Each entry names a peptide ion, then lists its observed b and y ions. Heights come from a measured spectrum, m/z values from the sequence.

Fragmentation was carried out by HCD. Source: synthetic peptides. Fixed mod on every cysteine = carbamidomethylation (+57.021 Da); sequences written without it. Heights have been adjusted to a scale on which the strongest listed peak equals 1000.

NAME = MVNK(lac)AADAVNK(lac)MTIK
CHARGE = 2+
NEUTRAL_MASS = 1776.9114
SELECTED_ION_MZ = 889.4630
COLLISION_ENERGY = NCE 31
| Peak m/z | Height | assignment |
| ---: | ---: | ---: |
| 147.113 | 498 | y1 |
| 231.116 | 561 | b2 |
| 260.197 | 132 | y2 |
| 345.159 | 518 | b3 |
| 361.245 | 306 | y3 |
| 437.210 | 16 | b8^2 |
| 453.260 | 10 | y7^2 |
| 492.285 | 183 | y4 |
| 545.275 | 537 | b4 |
| 546.292 | 110 | y9^2 |
| 616.312 | 207 | b5 |
| 643.824 | 2 | b11^2 |
| 687.349 | 100 | b6 |
| 692.401 | 104 | y5 |
| 709.344 | 105 | b12^2 |
| 717.387 | 146 | y12^2 |
| 802.376 | 67 | b7 |
| 806.444 | 416 | y6 |
| 823.943 | 16 | y14^2 |
| 873.413 | 114 | b8 |
| 905.512 | 207 | y7 |
| 972.482 | 45 | b9 |
| 976.550 | 314 | y8 |
| 1086.525 | 28 | b10 |
| 1091.577 | 643 | y9 |
| 1162.614 | 1000 | y10 |
| 1233.651 | 792 | y11 |
| 1286.641 | 49 | b11 |
| 1417.681 | 6 | b12 |
| 1433.767 | 135 | y12 |
| 1518.729 | 5 | b13 |
| 1547.810 | 33 | y13 |
| 1646.878 | 5 | y14 |
//

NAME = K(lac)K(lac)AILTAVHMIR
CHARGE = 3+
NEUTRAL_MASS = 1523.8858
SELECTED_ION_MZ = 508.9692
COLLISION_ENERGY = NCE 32
| Peak m/z | Height | assignment |
| ---: | ---: | ---: |
| 175.119 | 281 | y1 |
| 201.123 | 950 | b2^2 |
| 278.655 | 791 | y4^2 |
| 288.203 | 155 | y2 |
| 293.184 | 6 | b4^2 |
| 328.189 | 212 | y5^2 |
| 349.726 | 7 | b5^2 |
| 363.708 | 66 | y6^2 |
| 401.239 | 294 | b2 |
| 414.231 | 166 | y7^2 |
| 419.243 | 394 | y3 |
| 470.773 | 314 | y8^2 |
| 472.277 | 272 | b3 |
| 553.832 | 117 | b9^2 |
| 556.302 | 1000 | y4 |
| 562.834 | 197 | y10^2 |
| 585.361 | 420 | b4 |
| 619.352 | 12 | b10^2 |
| 655.371 | 409 | y5 |
| 662.892 | 24 | y11^2 |
| 698.445 | 67 | b5 |
| 726.408 | 393 | y6 |
| 799.492 | 23 | b6 |
| 827.456 | 512 | y7 |
| 870.529 | 44 | b7 |
| 940.540 | 287 | y8 |
| 969.598 | 20 | b8 |
| 1053.624 | 110 | y9 |
| 1124.661 | 52 | y10 |
//

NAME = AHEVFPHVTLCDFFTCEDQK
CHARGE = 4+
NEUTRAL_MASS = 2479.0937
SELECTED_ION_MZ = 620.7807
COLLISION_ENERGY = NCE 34
| Peak m/z | Height | assignment |
| ---: | ---: | ---: |
| 147.113 | 539 | y1 |
| 209.103 | 840 | b2 |
| 219.111 | 51 | b4^2 |
| 275.171 | 248 | y2 |
| 338.146 | 451 | b3 |
| 390.198 | 167 | y3 |
| 390.663 | 85 | y6^2 |
| 409.701 | 271 | b7^2 |
| 437.214 | 189 | b4 |
| 459.235 | 107 | b8^2 |
| 464.197 | 54 | y7^2 |
| 509.759 | 357 | b9^2 |
| 519.241 | 199 | y4 |
| 566.301 | 128 | b10^2 |
| 584.283 | 194 | b5 |
| 646.316 | 112 | b11^2 |
| 679.272 | 488 | y5 |
| 703.830 | 772 | b12^2 |
| 777.364 | 74 | b13^2 |
| 780.319 | 1000 | y6 |
| 782.326 | 83 | y12^2 |
| 818.394 | 71 | b7 |
| 917.463 | 179 | b8 |
| 927.388 | 428 | y7 |
| 1018.510 | 56 | b9 |
| 1131.595 | 58 | b10 |
| 1406.652 | 136 | b12 |
//

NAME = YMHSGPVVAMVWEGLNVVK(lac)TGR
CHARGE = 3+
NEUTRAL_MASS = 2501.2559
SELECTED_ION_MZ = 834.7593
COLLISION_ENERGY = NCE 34
| Peak m/z | Height | assignment |
| ---: | ---: | ---: |
| 175.119 | 159 | y1 |
| 232.140 | 121 | y2 |
| 316.690 | 31 | y5^2 |
| 333.188 | 276 | y3 |
| 432.170 | 104 | b3 |
| 436.210 | 66 | b8^2 |
| 471.729 | 171 | b9^2 |
| 519.202 | 64 | b4 |
| 533.304 | 392 | y4 |
| 537.249 | 57 | b10^2 |
| 576.224 | 67 | b5 |
| 586.783 | 19 | b11^2 |
| 632.373 | 644 | y5 |
| 679.823 | 39 | b12^2 |
| 731.441 | 282 | y6 |
| 744.344 | 57 | b13^2 |
| 772.345 | 177 | b7 |
| 772.855 | 27 | b14^2 |
| 845.484 | 597 | y7 |
| 871.413 | 272 | b8 |
| 942.450 | 549 | b9 |
| 958.568 | 179 | y8 |
| 1015.589 | 1000 | y9 |
| 1073.491 | 448 | b10 |
| 1144.632 | 470 | y10 |
| 1172.559 | 408 | b11 |
| 1330.711 | 464 | y11 |
| 1358.638 | 50 | b12 |
| 1429.780 | 92 | y12 |
| 1487.681 | 22 | b13 |
| 1544.703 | 38 | b14 |
//

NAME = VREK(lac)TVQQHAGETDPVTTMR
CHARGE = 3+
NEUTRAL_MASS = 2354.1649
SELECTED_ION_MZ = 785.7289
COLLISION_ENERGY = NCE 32
| Peak m/z | Height | assignment |
| ---: | ---: | ---: |
| 175.119 | 551 | y1 |
| 256.177 | 11 | b2 |
| 306.159 | 74 | y2 |
| 385.219 | 209 | b3 |
| 393.229 | 109 | b6^2 |
| 521.288 | 29 | b8^2 |
| 585.336 | 63 | b4 |
| 589.817 | 445 | b9^2 |
| 625.336 | 196 | b10^2 |
| 657.809 | 226 | y12^2 |
| 704.376 | 562 | y6 |
| 785.868 | 441 | y14^2 |
| 819.403 | 59 | y7 |
| 826.405 | 369 | b14^2 |
| 913.510 | 210 | b7 |
| 920.451 | 185 | y8 |
| 1025.514 | 122 | b18^2 |
| 1041.569 | 404 | b8 |
| 1049.493 | 1000 | y9 |
| 1050.505 | 62 | y18^2 |
| 1106.515 | 399 | y10 |
| 1177.552 | 295 | y11 |
| 1651.803 | 70 | b14 |
//

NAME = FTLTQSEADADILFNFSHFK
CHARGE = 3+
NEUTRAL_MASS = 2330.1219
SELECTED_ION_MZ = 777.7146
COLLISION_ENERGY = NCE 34
| Peak m/z | Height | assignment |
| ---: | ---: | ---: |
| 147.113 | 232 | y1 |
| 249.123 | 401 | b2 |
| 294.181 | 155 | y2 |
| 362.207 | 35 | b3 |
| 431.240 | 221 | y3 |
| 463.255 | 41 | b4 |
| 463.730 | 51 | y7^2 |
| 518.272 | 275 | y4 |
| 520.272 | 36 | y8^2 |
| 665.341 | 196 | y5 |
| 762.878 | 53 | y13^2 |
| 779.383 | 468 | y6 |
| 870.915 | 67 | y15^2 |
| 926.452 | 1000 | y7 |
| 993.452 | 59 | b9 |
| 1039.536 | 750 | y8 |
| 1152.620 | 206 | y9 |
| 1179.516 | 128 | b11 |
| 1267.647 | 232 | y10 |
| 1338.684 | 188 | y11 |
| 1453.711 | 180 | y12 |
| 1524.748 | 189 | y13 |
| 1653.791 | 48 | y14 |
| 1740.823 | 120 | y15 |
//

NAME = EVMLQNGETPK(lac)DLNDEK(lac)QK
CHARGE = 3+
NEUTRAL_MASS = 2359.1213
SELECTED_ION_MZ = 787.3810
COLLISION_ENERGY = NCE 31
| Peak m/z | Height | assignment |
| ---: | ---: | ---: |
| 138.089 | 47 | y2^2 |
| 147.113 | 789 | y1 |
| 229.118 | 482 | b2 |
| 275.171 | 281 | y2 |
| 360.159 | 331 | b3 |
| 473.243 | 92 | b4 |
| 473.746 | 73 | y7^2 |
| 475.287 | 308 | y3 |
| 531.259 | 9 | y8^2 |
| 601.301 | 163 | b5 |
| 604.330 | 310 | y4 |
| 631.317 | 111 | y9^2 |
| 650.316 | 14 | b11^2 |
| 679.844 | 1000 | y10^2 |
| 707.830 | 33 | b12^2 |
| 715.344 | 42 | b6 |
| 719.357 | 352 | y5 |
| 730.367 | 142 | y11^2 |
| 764.372 | 89 | b13^2 |
| 772.366 | 72 | b7 |
| 833.400 | 458 | y6 |
| 901.408 | 240 | b8 |
| 946.484 | 372 | y7 |
| 1000.992 | 15 | y16^2 |
| 1002.456 | 123 | b9 |
| 1043.486 | 28 | b17^2 |
| 1061.511 | 484 | y8 |
| 1099.509 | 122 | b10 |
| 1261.627 | 158 | y9 |
| 1299.625 | 65 | b11 |
| 1358.680 | 273 | y10 |
| 1459.728 | 9 | y11 |
//